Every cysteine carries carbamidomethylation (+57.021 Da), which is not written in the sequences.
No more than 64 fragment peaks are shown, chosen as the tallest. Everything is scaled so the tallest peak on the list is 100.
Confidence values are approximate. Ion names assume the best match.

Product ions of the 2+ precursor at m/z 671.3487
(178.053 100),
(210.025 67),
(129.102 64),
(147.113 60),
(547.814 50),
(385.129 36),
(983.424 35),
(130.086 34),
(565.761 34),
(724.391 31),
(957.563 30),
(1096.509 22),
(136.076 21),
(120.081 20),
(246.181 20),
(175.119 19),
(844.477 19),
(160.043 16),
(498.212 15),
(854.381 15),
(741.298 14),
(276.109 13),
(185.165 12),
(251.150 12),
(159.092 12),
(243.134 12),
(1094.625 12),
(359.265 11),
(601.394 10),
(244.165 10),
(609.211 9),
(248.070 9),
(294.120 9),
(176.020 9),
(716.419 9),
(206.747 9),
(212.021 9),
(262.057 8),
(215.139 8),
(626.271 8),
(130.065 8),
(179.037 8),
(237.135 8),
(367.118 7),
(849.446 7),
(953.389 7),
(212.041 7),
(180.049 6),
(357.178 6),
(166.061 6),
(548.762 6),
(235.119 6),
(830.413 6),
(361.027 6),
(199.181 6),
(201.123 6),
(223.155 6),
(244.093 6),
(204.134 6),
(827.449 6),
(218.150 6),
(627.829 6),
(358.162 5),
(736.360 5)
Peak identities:
- y1, 147.113
- y2, 246.181
- y3, 359.265
- y5, 601.394
- y6, 716.419
- y7, 844.477
- y8, 957.563
- y9, 1094.625
- y9++, 547.814
- y10++, 627.829
- b2, 248.070
- b3, 385.129
- b4, 498.212
- b5, 626.271
- b6, 741.298
- b7, 854.381
- b8, 983.424
- b9, 1096.509
- b9++, 548.762
- y1-H2O, 129.102
- y1-NH3, 130.086
- y7-NH3, 827.449
- b3-H2O, 367.118
- int. LE-CO, 215.139
- int. HL-CO, 223.155
- int. LE, 243.134
- int. QD, 244.093
- int. HL, 251.150
- int. LQD, 357.178
- int. DLE, 358.162
Peptide: SCHLQDLELVK (confident, 99%)
Modifications: only the fixed ones
Formula: C57H96N16O19S
Calculated mass: 1340.6758 Da
Share of listed intensity explained: 52%
Bond coverage: 10 of 10
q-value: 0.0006
Measured neutral mass: 1340.683 Da
Termini: one end was not made by the enzyme

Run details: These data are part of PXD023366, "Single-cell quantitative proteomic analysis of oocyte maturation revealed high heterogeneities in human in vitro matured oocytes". Derived from Homo sapiens. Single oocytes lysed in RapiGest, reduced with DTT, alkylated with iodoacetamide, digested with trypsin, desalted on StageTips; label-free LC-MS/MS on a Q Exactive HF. Experimental condition: material: oocyte (single cell); time: metaphase II; treatment: in vitro maturation. The protein sample was treated with trypsin for digestion. Acquisition details: instrument Q Exactive HF, fragmentation HCD.